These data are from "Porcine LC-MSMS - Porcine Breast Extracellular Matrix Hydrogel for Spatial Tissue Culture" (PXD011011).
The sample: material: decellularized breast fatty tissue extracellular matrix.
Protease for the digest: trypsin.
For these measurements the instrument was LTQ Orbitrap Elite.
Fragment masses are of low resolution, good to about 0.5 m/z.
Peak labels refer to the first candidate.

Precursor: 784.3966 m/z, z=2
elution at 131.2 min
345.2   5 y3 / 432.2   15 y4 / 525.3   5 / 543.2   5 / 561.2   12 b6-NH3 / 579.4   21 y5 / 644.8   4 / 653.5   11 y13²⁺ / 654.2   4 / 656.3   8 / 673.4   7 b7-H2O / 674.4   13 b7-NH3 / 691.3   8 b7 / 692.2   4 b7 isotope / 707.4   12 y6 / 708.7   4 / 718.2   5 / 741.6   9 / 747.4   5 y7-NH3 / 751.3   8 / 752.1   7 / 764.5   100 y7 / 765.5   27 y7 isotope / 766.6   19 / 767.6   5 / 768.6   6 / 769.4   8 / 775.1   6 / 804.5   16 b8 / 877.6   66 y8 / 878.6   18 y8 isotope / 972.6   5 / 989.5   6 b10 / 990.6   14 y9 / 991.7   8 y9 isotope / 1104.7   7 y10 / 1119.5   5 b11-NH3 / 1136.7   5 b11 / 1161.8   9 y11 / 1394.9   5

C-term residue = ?
Arginine (R).

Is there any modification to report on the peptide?
No modifications to list.

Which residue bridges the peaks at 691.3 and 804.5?
Observed 113.2, residue mass 113.1, matched to leucine or isoleucine (L/I).

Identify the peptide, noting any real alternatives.
1. FDGSGNLLGQFSAVR 99%